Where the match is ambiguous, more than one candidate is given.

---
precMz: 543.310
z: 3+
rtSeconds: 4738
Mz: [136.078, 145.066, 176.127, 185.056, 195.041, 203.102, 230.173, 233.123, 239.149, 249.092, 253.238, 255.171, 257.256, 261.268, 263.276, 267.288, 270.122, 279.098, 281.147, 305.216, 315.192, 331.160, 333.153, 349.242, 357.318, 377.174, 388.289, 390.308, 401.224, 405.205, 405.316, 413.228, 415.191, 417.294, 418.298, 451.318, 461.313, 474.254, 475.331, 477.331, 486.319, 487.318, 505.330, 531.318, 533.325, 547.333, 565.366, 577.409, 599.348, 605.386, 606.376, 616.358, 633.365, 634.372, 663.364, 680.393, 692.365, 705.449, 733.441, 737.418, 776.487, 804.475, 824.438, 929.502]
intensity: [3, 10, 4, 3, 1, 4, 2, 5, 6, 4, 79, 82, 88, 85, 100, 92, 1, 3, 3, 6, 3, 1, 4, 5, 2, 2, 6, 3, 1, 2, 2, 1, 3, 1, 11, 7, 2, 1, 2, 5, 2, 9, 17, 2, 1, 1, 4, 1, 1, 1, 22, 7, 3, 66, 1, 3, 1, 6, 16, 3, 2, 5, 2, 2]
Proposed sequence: (+304.21)-LSEVASGDNK(+304.21)
Estimated confidence: 0.99
Mods: a TMTpro tag on the N-terminus and a TMTpro tag on K10
Formula: C57[13C]14H120N14[15N]4O24
Matched intensity: 24%
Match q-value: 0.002
Measured neutral mass: 1626.908 Da
Residues the ladder does not order: none
Interpreted peaks: 305.216: whole tag, 390.308: a1, 418.298: b1, 451.318: y1, 477.331: a2, 487.318: b2-H2O, 505.330: b2, 565.366: y2, 606.376: a3, 616.358: b3-H2O, 634.372: b3, 663.364: y3-NH3, 680.393: y3, 705.449: a4, 733.441: b4, 737.418: y4, 776.487: a5, 804.475: b5, 824.438: y5

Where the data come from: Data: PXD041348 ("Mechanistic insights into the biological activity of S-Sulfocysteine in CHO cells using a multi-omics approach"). Sample origin: Cricetulus griseus. Conditions of this sample: run type: fraction series; strain: CHO-K1 GS; material: cells; extract: tryptic peptides, high pH reversed-phase fraction; fraction: fraction 2. enzyme=trypsin. Instrument | timsTOF Pro.